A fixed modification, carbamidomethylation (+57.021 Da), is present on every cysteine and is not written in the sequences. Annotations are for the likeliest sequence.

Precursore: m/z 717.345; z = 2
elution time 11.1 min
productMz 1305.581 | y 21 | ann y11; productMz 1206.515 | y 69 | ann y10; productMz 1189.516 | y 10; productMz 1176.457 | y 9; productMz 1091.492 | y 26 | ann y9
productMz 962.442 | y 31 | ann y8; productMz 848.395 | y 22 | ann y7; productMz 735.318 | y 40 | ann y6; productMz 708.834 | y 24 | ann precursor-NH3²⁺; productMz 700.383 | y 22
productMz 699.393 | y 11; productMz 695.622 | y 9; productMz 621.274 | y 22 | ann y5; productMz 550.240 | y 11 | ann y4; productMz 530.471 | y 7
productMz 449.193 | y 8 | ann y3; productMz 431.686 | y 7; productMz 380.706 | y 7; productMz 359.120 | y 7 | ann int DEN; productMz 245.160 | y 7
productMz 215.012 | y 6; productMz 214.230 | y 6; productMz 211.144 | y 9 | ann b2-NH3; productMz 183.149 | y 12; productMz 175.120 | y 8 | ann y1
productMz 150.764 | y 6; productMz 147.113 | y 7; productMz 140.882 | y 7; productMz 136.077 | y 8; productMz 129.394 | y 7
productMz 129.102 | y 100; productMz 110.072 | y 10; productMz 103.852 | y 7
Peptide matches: {"KVDENLNATNCR": "secure, 99%"}
Modified residues: only the fixed ones | Elemental formula: C56H96N20O22S | Calculated monoisotopic mass: 1432.6729 Da | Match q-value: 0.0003 | Residues the ladder does not order: N10-C11

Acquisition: Protease: trypsin. Acquired on Q Exactive HF with HCD.